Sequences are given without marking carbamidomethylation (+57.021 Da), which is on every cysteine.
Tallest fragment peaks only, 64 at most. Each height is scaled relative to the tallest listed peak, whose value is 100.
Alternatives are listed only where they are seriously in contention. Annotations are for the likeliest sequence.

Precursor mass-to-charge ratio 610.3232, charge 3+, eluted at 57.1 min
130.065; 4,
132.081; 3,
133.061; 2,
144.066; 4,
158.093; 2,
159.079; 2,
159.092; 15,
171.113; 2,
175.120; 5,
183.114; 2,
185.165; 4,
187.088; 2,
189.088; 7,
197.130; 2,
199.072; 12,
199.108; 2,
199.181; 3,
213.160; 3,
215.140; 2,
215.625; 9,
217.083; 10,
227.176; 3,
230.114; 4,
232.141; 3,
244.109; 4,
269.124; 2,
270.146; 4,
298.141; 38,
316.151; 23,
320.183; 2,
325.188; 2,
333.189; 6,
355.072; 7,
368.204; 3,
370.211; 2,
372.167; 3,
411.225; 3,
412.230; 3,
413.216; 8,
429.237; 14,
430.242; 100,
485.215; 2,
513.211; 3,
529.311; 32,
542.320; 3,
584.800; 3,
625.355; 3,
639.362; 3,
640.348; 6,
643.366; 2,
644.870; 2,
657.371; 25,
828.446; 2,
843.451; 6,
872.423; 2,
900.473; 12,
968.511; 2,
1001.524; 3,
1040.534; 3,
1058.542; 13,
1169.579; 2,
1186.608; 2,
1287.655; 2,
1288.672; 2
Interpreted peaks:
| m/z | ion |
|---|---|
| 158.093 | y_1-17 |
| 159.079 | int(GT) |
| 159.092 | imm(W) |
| 171.113 | int(PT-28) |
| 175.120 | y_1 |
| 185.165 | int(VI-28) |
| 189.088 | a_2 |
| 197.130 | int(VP) |
| 199.072 | b_2-18 |
| 199.108 | int(PT) |
| 199.181 | int(IL-28) |
| 213.160 | int(VI) |
| 215.140 | int(LT) |
| 215.625 | y_4(2+) |
| 217.083 | b_2 |
| 227.176 | int(IL) |
| 230.114 | int(TQ) |
| 232.141 | y_2 |
| 244.109 | int(GW) |
| 298.141 | b_3-18 |
| 316.151 | b_3 |
| 320.183 | y_6-18(2+) |
| 325.188 | int(QVP) |
| 333.189 | y_3 |
| 372.167 | int(GWQ) |
| 411.225 | b_4-18 |
| 412.230 | y_4-18 |
| 413.216 | y_4-17 |
| 429.237 | b_4 |
| 430.242 | y_4 |
| 529.311 | y_5 |
| 542.320 | b_5 |
| 584.800 | y_11-18(2+) |
| 625.355 | b_6-18 |
| 639.362 | y_6-18 |
| 640.348 | y_6-17 |
| 643.366 | b_6 |
| 657.371 | y_6 |
| 828.446 | b_8 |
| 843.451 | y_7 |
| 900.473 | y_8 |
| 968.511 | b_10-18 |
| 1001.524 | y_9 |
| 1040.534 | y_10-18 |
| 1058.542 | y_10 |
| 1169.579 | y_11-17 |
| 1186.608 | y_11 |
| 1287.655 | y_12 |
Assignment: DTVILTQGTGWQVPTGR [99%]
Mods: none
Molecular formula: C80H129N23O26
Calculated monoisotopic mass: 1827.9479 Da
Precursor mass error: -0.1 ppm
Explained intensity: 90%
Bonds covered: 15 of 16
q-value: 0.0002
Order not fixed by the main ion series: D1-T2

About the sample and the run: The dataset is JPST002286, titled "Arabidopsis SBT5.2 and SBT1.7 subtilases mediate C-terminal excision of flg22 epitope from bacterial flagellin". The sample: organism: Arabidopsis thaliana; strain: Columbia; material: submerged culture medium; genotype: wild type; medium: B5 liquid medium with 1% sucrose; extract: Lys-C/trypsin digest. Digestion enzyme: trypsin. Data were collected with HCD fragmentation on Q Exactive.